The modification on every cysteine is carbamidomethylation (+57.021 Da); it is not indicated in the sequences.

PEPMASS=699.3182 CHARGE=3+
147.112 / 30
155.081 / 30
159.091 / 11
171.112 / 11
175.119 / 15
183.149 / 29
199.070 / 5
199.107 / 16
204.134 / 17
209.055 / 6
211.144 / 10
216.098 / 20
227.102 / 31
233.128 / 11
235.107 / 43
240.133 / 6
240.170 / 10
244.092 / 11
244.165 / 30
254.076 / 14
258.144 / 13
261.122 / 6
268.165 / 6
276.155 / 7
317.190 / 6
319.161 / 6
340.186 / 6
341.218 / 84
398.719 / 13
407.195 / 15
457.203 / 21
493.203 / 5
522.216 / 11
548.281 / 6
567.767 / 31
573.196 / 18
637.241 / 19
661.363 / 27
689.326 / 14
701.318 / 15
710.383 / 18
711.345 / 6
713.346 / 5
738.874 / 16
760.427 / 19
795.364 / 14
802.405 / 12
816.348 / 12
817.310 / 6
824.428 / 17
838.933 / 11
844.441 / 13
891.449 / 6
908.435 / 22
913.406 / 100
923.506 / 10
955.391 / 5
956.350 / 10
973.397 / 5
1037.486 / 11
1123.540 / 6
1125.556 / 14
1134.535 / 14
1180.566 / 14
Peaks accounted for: 147.11 -> y(1), 244.17 -> y(2), 341.22 -> y(3), 171.11 -> y(3)^2+, 701.32 -> y(6), 816.35 -> y(7), 913.41 -> y(8), 457.20 -> y(8)^2+, 1123.54 -> y(10), 1180.57 -> y(11), 216.10 -> b(2), 817.31 -> b(7), 973.40 -> b(9), 199.07 -> b(2)-NH3, 955.39 -> b(9)-H2O, 268.17 -> internal GPL, 573.20 -> internal PDCAE, 159.09 -> imm W
Peptide call: SQDQWDGVGPLPDCAEPPK - 0.99
Matched intensity: 38%; Backbone bonds with an ion: 10 of 18; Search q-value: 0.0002; Neutral mass: 2094.933 Da; Order not shown by the fragments: S1-Q2, D3-G7, P10-L11, C14-E16

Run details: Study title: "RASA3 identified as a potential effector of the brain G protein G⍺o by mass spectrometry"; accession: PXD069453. Species: Mus musculus. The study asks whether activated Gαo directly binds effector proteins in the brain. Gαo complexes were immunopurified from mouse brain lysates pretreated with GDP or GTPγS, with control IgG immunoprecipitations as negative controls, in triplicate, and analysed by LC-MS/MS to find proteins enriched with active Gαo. Conditions of this sample: material: whole brain lysate immunoprecipitate; treatment: anti-Gαo IP, GDP; dose: 100 µM nucleotide; extract: gel plug in-gel tryptic digest. Protease for the digest: trypsin. Peptides were fragmented with HCD and the spectra were recorded on Q Exactive Plus.